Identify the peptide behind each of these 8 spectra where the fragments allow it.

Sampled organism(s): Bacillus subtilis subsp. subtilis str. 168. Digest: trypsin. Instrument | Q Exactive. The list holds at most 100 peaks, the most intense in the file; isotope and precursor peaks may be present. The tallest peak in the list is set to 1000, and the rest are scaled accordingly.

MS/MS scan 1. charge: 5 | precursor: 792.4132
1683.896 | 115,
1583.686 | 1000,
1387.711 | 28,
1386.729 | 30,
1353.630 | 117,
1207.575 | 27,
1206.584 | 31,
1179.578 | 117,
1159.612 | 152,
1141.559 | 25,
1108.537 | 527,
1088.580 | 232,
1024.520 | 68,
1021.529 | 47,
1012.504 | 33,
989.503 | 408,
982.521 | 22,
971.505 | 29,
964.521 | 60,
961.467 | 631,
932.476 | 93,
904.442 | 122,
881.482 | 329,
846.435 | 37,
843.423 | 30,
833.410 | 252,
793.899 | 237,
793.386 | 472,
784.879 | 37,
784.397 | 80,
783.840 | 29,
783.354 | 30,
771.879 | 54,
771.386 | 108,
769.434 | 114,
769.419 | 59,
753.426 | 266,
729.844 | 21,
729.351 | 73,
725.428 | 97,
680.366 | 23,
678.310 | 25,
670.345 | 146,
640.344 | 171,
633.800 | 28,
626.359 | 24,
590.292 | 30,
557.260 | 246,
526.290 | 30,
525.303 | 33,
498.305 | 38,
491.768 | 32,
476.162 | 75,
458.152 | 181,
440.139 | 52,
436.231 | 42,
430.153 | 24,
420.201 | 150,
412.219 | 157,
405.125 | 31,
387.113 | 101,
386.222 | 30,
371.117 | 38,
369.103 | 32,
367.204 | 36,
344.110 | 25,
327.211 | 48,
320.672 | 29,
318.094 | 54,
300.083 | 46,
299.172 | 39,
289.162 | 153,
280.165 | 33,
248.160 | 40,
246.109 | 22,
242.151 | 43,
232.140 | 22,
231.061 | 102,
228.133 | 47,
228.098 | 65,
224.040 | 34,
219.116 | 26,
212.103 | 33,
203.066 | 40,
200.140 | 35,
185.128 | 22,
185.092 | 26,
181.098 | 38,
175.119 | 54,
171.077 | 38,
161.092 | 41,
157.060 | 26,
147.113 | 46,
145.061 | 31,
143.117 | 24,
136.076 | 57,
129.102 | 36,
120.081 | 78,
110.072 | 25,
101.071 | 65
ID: IGRPSELQTSGGGSDANVIAGHGIPTVNLAVGYE[Methyl]QIHTK (prob. 0.40)
Annotated peaks:
147.113	y1
248.160	y2
498.305	y4
626.359	y5
769.419	y6
932.476	y7
989.503	y8
1088.580	y9
1159.612	y10
1386.729	y12
1683.896	y15
327.211	b3
640.344	b6
320.672	b6++
753.426	b7
881.482	b8
982.521	b9
491.768	b9++
129.102	y1-H2O
367.204	y3-H2O
971.505	y8-H2O
964.521	b9-H2O
526.290	b10-H2O++
143.117	a2
725.428	a7
228.098	int. TSG-H2O
228.133	int. AVG
242.151	int. IAG
246.109	int. TSG
299.172	int. NLA
412.219	int. PTVN
525.303	int. PTVNL
101.071	imm Q
110.072	imm H
136.076	imm Y

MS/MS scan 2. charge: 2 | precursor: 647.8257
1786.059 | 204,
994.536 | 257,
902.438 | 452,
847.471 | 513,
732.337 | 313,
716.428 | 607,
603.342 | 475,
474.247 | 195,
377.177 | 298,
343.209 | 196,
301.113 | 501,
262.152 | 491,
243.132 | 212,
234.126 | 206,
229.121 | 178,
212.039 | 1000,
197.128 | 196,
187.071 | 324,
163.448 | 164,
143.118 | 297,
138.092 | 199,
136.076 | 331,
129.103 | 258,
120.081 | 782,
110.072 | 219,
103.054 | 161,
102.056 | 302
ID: GENFMILLDSR (prob. 0.99)
Calculated mass: 1293.6387 Da; Protein match: Small ribosomal subunit protein uS4 (rpsD, P21466); Residues: 83-93; Cleavage: one end was not made by the enzyme
Annotated peaks:
262.152	y2
377.177	y3
603.342	y5
716.428	y6
847.471	y7
994.536	y8
187.071	b2
301.113	b3
102.056	imm E
120.081	imm F

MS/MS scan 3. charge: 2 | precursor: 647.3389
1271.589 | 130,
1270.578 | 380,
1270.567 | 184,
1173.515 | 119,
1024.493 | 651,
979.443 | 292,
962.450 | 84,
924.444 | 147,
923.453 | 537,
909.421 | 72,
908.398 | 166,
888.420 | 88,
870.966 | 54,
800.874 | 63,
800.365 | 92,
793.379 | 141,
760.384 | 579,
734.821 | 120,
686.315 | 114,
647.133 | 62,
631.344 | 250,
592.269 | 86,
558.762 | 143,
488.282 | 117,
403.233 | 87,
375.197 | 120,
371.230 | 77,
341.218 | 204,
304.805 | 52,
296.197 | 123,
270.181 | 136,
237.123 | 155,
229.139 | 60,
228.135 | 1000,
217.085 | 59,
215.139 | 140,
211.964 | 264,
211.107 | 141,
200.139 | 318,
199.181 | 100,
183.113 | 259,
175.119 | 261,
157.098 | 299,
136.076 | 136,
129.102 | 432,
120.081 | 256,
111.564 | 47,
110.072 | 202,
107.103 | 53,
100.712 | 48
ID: GVLTYEE[Methyl]IAER (prob. 0.90)
Calculated mass: 1292.6612 Da; Protein match: RNA polymerase sigma factor SigA (sigA, P06224); Residues: 28-38
Annotated peaks:
175.119	y1
375.197	y3
488.282	y4
631.344	y5
760.384	y6
923.453	y7
1024.493	y8
157.098	b2
270.181	b3
371.230	b4
129.102	a2
136.076	imm Y

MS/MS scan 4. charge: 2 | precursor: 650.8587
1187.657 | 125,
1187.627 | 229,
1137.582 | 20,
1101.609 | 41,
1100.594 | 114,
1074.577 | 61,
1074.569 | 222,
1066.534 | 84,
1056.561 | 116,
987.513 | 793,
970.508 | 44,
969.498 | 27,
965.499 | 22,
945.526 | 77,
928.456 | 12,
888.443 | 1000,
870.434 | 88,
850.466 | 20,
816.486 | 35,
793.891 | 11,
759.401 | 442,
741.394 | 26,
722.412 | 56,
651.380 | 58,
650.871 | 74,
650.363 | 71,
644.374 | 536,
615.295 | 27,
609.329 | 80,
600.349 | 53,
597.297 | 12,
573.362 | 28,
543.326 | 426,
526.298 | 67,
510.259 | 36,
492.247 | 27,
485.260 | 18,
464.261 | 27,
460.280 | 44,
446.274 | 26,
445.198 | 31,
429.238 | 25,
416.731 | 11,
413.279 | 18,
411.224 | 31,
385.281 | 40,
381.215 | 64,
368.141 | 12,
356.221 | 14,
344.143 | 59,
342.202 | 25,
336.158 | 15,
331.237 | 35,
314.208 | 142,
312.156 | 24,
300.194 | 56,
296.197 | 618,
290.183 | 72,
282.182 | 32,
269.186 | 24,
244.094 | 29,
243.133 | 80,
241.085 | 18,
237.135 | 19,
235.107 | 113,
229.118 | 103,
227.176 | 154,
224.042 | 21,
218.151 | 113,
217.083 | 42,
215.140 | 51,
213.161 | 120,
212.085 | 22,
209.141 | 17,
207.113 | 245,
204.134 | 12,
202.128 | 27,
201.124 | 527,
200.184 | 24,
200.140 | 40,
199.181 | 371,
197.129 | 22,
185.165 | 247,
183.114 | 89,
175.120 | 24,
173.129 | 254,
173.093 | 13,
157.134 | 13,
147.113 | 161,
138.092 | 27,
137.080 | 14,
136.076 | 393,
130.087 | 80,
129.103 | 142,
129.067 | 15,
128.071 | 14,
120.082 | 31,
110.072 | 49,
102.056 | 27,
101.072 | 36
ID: ISIVEDTPGVTR[Methyl] (prob. 0.75)
Annotated peaks:
290.183	y2
446.274	y4
543.326	y5
644.374	y6
759.401	y7
888.443	y8
987.513	y9
1100.594	y10
1187.627	y11
201.124	b2
314.208	b3
413.279	b4
526.298	y5-NH3
741.394	y7-H2O
870.434	y8-H2O
969.498	y9-H2O
485.260	y9-H2O++
183.114	b2-H2O
296.197	b3-H2O
173.129	a2
385.281	a4
185.165	int. IV-CO
213.161	int. IV
217.083	int. DT
229.118	int. VE
282.182	int. SIV-H2O
300.194	int. SIV
342.202	int. IVE
344.143	int. VED
429.238	int. SIVE
102.056	imm E
202.128	b2 M+1

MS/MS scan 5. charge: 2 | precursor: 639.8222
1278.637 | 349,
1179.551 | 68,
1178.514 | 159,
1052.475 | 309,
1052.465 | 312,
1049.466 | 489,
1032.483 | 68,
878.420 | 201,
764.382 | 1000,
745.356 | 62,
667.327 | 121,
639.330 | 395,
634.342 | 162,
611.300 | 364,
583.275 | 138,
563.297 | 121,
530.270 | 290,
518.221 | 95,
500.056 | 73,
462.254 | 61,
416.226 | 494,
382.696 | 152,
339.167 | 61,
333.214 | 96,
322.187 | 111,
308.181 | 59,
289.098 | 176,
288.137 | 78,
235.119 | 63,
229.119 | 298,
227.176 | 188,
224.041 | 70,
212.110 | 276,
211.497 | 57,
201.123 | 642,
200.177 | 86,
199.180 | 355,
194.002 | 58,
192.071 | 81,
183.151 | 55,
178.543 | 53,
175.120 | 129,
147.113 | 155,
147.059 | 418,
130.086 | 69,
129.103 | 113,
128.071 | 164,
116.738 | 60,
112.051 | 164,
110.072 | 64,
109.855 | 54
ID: ILC[+71.0371]NPHNPSGR (prob. 0.90)
Protein match: Cystathionine beta-lyase PatB (patB, Q08432); Residues: 165-175
Annotated peaks:
175.120	y1
416.226	y4
530.270	y5
667.327	y6
764.382	y7
382.696	y7++
878.420	y8
1052.465	y9
583.275	y10++
227.176	b2
518.221	y9-NH3++
199.180	a2
1278.637	precursor
110.072	imm H

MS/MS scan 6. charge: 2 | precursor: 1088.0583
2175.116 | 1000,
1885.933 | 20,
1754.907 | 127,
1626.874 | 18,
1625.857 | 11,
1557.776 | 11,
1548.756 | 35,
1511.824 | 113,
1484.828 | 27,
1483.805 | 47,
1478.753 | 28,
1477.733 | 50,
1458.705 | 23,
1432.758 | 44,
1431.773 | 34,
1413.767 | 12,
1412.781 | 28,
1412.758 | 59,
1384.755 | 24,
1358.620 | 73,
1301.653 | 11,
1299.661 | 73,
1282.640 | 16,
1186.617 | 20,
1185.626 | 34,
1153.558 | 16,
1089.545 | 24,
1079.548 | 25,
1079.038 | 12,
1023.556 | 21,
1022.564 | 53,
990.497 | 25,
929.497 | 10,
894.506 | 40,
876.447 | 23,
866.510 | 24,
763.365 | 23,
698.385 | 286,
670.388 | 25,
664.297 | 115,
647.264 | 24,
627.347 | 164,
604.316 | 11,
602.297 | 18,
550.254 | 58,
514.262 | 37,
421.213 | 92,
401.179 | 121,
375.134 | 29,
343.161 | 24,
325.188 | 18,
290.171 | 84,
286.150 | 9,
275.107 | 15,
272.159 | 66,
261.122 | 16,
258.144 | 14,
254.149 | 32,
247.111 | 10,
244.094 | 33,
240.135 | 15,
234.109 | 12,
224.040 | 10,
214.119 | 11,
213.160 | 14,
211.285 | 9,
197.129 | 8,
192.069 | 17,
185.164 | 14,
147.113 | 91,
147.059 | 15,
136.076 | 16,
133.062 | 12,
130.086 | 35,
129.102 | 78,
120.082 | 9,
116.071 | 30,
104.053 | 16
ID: REDLIAPVQYNLVNEME[Methyl]K (prob. 0.90)
Calculated mass: 2174.1042 Da; Protein match: Uncharacterized acyl--CoA ligase YtcI (ytcI, C0SPB0); Residues: 4-21
Annotated peaks:
147.113	y1
290.171	y2
421.213	y3
550.254	y4
664.297	y5
763.365	y6
876.447	y7
990.497	y8
1153.558	y9
1477.733	y12
286.150	b2
401.179	b3
514.262	b4
627.347	b5
698.385	b6
894.506	b8
1022.564	b9
1185.626	b10
1299.661	b11
1412.758	b12
1511.824	b13
1625.857	b14
1754.907	b15
1885.933	b16
129.102	y1-H2O
130.086	y1-NH3
272.159	y2-H2O
647.264	y5-NH3
1282.640	b11-NH3
670.388	a6
866.510	a8
1384.755	a12
1079.548	precursor-NH3++
2175.116	precursor
185.164	int. LV-CO
197.129	int. PV
213.160	int. LV
214.119	int. VN
244.094	int. NE
247.111	int. ME[Methyl]-CO
275.107	int. ME[Methyl]
325.188	int. PVQ
343.161	int. VNE
375.134	int. NEM
602.297	int. PVQYN
104.053	imm M
136.076	imm Y
1413.767	b12 M+1
1626.874	b14 M+1

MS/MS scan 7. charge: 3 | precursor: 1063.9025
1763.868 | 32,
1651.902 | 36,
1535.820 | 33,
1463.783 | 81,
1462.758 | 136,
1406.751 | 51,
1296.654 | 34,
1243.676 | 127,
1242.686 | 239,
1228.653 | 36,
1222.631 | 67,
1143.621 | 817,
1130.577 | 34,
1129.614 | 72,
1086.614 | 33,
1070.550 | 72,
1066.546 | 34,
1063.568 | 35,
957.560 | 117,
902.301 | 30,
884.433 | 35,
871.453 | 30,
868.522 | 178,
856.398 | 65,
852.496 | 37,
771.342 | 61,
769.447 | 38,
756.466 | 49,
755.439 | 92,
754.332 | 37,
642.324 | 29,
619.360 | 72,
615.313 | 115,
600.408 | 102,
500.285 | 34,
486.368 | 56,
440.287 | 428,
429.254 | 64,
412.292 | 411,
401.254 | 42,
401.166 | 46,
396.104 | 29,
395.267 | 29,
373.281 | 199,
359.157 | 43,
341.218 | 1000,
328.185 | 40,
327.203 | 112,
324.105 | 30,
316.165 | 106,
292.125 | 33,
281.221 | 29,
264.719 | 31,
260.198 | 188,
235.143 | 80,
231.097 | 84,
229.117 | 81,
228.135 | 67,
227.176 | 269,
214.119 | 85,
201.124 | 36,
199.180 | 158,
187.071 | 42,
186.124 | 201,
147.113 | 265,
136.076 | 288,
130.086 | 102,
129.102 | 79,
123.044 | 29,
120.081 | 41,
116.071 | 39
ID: not identified

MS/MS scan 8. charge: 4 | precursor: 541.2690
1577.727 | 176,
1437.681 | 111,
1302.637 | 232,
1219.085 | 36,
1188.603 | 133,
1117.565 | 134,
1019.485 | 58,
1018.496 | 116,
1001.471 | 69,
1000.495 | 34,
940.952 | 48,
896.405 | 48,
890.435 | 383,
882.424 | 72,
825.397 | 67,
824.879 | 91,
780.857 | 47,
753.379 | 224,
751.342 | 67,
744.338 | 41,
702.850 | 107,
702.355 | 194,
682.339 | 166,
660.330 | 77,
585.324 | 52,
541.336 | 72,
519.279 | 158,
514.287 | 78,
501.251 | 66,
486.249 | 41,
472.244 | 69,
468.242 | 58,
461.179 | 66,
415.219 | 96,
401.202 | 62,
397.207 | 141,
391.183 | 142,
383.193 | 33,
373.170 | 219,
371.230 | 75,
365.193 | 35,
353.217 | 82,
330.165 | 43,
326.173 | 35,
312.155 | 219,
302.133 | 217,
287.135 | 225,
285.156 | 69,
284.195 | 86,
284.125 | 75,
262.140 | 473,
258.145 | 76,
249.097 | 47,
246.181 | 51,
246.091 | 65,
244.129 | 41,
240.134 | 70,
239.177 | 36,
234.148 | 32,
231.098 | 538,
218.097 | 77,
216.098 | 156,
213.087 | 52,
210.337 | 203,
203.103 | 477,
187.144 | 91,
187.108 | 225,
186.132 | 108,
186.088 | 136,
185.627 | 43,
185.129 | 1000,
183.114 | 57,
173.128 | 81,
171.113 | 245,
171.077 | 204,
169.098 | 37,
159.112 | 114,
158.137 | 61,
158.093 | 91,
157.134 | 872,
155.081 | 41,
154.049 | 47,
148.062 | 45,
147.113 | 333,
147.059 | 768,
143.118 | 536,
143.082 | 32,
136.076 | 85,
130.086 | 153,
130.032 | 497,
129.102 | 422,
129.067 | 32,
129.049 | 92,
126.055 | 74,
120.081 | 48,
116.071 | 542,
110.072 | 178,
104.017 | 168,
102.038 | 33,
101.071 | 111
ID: IAVSE[+14.0157]AC[+71.0371]TNAVQHAYKEDK (prob. 0.40)
Annotated peaks:
147.113	y1
262.140	y2
391.183	y3
519.279	y4
682.339	y5
753.379	y6
890.435	y7
1018.496	y8
1117.565	y9
1188.603	y10
1302.637	y11
702.355	y12++
1577.727	y13
824.879	y14++
896.405	y15++
185.129	b2
284.195	b3
371.230	b4
514.287	b5
585.324	b6
129.102	y1-H2O
130.086	y1-NH3
244.129	y2-H2O
373.170	y3-H2O
1000.495	y8-H2O
1001.471	y8-NH3
780.857	y13-NH3++
353.217	b4-H2O
157.134	a2
143.118	int. AV-CO
158.093	int. NA-CO
159.112	int. VS-CO
169.098	int. VS-H2O
171.113	int. AV
186.088	int. NA
187.108	int. VS
203.103	int. SE[+14.0157]-CO
213.087	int. SE[+14.0157]-H2O
216.098	int. TN
218.097	int. AC[+71.0371]-CO
231.098	int. SE[+14.0157]
240.134	int. KE-H2O
246.091	int. AC[+71.0371]
258.145	int. KE
284.125	int. SE[+14.0157]A-H2O
285.156	int. NAV
287.135	int. TNA
302.133	int. SE[+14.0157]A
312.155	int. VSE[+14.0157]-H2O
330.165	int. VSE[+14.0157]
365.193	int. VQH
401.202	int. AVSE[+14.0157]
461.179	int. AC[+71.0371]TN
101.071	imm Q
110.072	imm H
136.076	imm Y
158.137	a2 M+1
186.132	b2 M+1
702.850	y12++ M+1